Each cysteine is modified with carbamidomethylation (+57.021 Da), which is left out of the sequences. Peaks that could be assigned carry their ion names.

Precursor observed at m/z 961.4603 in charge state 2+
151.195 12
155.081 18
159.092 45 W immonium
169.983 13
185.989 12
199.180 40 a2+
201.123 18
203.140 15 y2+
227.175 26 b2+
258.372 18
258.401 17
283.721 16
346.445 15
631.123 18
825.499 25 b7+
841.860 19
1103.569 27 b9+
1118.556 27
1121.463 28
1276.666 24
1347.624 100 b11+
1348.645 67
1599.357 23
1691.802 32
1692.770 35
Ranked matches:
* LLEALERYDEDWGEIA - 0.80
Measured neutral mass: 1920.906 Da

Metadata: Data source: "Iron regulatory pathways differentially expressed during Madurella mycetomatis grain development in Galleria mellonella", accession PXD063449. Sample: Madurella mycetomatis. Madurella mycetomatis grain formation was studied in a Galleria mellonella larval infection model by transcriptomics. Conditions of this sample: strain: MM55; material: mycelia; treatment: iron limitation; time: 7 days; medium: iron-deplete yeast nitrogen base with glucose and glutamine, pH 6.5; extract: SDS lysate, FASP tryptic digest. Proteins were cut into peptides with trypsin. Instrument = Q Exactive; fragmentation = HCD.